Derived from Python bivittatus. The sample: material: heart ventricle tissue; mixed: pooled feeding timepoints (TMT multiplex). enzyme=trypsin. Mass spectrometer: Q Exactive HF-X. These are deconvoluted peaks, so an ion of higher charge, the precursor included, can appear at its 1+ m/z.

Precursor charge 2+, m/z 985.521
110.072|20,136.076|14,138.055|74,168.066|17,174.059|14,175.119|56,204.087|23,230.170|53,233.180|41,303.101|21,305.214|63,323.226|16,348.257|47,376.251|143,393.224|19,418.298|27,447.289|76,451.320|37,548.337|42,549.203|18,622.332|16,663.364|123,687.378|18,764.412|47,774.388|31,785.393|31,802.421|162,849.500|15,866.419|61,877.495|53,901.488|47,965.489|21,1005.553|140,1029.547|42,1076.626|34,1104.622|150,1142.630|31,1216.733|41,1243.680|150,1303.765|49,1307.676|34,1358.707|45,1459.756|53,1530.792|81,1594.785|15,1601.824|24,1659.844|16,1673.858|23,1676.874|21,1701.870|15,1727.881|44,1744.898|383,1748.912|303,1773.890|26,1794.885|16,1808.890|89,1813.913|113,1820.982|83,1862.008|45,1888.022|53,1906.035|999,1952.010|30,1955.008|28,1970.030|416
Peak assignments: [(175.119, "y1"), (393.224, "y3"), (622.332, "y5"), (866.419, "y7"), (965.489, "y8"), (1307.676, "y11"), (1594.785, "y14"), (376.251, "b1"), (447.289, "b2"), (548.337, "b3"), (663.364, "b4"), (764.412, "b5"), (877.495, "b6"), (1005.553, "b7"), (1104.622, "b8"), (802.421, "y7-CH4SO"), (901.488, "y8-CH4SO"), (1029.547, "y9-CH4SO"), (1142.630, "y10-CH4SO"), (1243.680, "y11-CH4SO"), (1358.707, "y12-CH4SO"), (1459.756, "y13-CH4SO"), (1530.792, "y14-CH4SO"), (348.257, "a1"), (849.500, "a6"), (1076.626, "a8"), (1970.030, "prec"), (305.214, "tag ion")]
Peptide: [TMTpro]-AATDTLQVPM[Oxidation]QTAFR, probability 0.99
PTMs: a TMTpro tag on the N-terminus and oxidation on M10
Monoisotopic mass: 1969.0264 Da
Bond coverage: 11 of 14
Species: Python bivittatus
Measured neutral mass: 1969.027 Da
Stretches of unproven order: P9-M10, Q11-T12, A13-F14